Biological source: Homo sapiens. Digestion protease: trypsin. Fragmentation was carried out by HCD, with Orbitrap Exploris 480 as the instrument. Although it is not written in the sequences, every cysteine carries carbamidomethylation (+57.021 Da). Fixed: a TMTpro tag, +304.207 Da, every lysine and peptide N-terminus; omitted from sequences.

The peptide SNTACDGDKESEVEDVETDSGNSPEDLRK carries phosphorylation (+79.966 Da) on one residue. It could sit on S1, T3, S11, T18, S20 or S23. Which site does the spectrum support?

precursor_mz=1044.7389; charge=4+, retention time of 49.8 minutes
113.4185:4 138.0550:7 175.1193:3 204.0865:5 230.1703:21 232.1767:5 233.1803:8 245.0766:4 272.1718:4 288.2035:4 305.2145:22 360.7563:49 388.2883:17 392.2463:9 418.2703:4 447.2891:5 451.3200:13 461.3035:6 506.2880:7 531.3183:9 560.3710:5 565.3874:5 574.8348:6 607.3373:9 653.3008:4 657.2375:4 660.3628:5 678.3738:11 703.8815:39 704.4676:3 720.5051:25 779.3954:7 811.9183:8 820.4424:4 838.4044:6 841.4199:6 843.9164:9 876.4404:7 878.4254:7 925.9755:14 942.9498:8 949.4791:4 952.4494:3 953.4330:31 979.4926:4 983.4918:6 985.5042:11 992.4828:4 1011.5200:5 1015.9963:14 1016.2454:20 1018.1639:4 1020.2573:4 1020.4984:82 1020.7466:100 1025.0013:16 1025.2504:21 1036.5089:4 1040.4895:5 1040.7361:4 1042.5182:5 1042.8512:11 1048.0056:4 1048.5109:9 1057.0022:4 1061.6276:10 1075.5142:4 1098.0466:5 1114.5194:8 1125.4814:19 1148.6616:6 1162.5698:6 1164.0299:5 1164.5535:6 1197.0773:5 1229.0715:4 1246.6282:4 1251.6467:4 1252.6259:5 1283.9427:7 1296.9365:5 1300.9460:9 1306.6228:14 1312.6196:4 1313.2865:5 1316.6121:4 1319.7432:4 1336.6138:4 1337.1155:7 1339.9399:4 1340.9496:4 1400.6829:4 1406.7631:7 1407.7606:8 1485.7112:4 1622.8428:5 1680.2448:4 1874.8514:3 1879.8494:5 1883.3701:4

Modification at S11 explains y12²⁺ at 811.9183, y13²⁺ at 876.4404 and y14²⁺ at 925.9755; modification at T18 does not. On the basis of b4 at 678.3738, b6 at 953.4330 and b8 at 1125.4814, the site that fits is S11, not T3. S11, not S20, is consistent with y10²⁺ at 703.8815, y12²⁺ at 811.9183 and y14²⁺ at 925.9755. The modification is on S11: SNTACDGDKES[Phospho]EVEDVETDSGNSPEDLRK.

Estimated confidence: confident, 99%
Fragment annotation:
| m/z | ion |
|---|---|
| 305.2145 | whole tag |
| 360.7563 | y3²⁺ |
| 392.2463 | b1 |
| 418.2703 | y4²⁺ |
| 451.3200 | y1 |
| 506.2880 | b2 |
| 531.3183 | y6²⁺ |
| 574.8348 | y7²⁺ |
| 607.3373 | b3 |
| 660.3628 | y9²⁺ |
| 678.3738 | b4 |
| 703.8815 | y10²⁺ |
| 720.5051 | y3 |
| 779.3954 | b9²⁺ |
| 811.9183 | y12²⁺ |
| 838.4044 | b5 |
| 843.9164 | b10²⁺ |
| 876.4404 | y13²⁺ |
| 878.4254 | b11-H3PO4²⁺ |
| 925.9755 | y14²⁺ |
| 942.9498 | b12-H3PO4²⁺ |
| 953.4330 | b6 |
| 983.4918 | y15²⁺ |
| 992.4828 | b13-H3PO4²⁺ |
| 1040.4895 | parent-NH3⁴⁺ |
| 1040.7361 | parent-NH3⁴⁺ 13C |
| 1048.0056 | y16²⁺ |
| 1048.5109 | y16²⁺ 13C |
| 1057.0022 | b14-H3PO4²⁺ |
| 1061.6276 | y6 |
| 1114.5194 | b15-H3PO4²⁺ |
| 1125.4814 | b8 |
| 1148.6616 | y7 |
| 1336.6138 | b19-H3PO4²⁺ |
| 1337.1155 | b19-H3PO4²⁺ 13C |
| 1406.7631 | y10 |
| 1407.7606 | y10 13C |
| 1622.8428 | y12 |